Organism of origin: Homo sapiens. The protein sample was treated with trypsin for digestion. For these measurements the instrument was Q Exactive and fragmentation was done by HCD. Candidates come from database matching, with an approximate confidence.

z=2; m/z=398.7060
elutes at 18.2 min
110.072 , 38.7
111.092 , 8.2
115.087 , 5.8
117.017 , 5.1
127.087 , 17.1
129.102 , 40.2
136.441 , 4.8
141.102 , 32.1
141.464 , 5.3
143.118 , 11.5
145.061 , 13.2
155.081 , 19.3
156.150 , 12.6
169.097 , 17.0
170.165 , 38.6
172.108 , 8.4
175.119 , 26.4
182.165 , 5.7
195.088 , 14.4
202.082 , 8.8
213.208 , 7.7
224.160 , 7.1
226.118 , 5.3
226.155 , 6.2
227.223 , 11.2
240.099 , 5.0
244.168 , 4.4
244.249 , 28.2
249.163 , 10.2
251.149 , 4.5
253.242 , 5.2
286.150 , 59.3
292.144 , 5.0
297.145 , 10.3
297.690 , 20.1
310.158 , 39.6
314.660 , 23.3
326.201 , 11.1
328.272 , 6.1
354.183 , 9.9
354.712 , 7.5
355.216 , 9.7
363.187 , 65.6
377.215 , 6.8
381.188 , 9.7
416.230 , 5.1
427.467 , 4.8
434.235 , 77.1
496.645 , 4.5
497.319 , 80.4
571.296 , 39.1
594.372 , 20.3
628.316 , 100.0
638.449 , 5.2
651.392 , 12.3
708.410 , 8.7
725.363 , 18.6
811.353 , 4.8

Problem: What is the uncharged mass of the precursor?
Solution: Neutral mass = 2 × (m/z − 1.00728) = 795.397 Da.

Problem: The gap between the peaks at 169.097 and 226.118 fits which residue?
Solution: A difference of 57.021 is observed; it matches glycine (G), residue mass 57.021.

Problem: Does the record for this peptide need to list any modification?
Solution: Nope.

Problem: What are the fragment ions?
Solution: 175.119 = y1 +R; 377.215 = y3 +TT; 434.235 = y4 +G; 571.296 = y5 +H; 286.150 = y5(2+); 628.316 = y6 +G; 314.660 = y6(2+); 725.363 = y7 +P; 363.187 = y7(2+); 169.097 = b2 +AP; 226.118 = b3 +G; 416.230 = y4-18; 354.183 = y7-18(2+); 141.102 = a2; 127.087 = int(PG-28); 155.081 = int(PG); 195.088 = int(GH); 110.072 = imm(H)

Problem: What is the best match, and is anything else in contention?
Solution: {"APGHGTTR": "99%"}

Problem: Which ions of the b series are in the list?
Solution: b2 and b3.

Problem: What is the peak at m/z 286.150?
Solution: m/z: 286.150 | Ion: y5(2+) | Description: the last 5 residues (HGTTR), charge 2+

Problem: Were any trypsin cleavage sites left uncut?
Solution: Zero missed sites.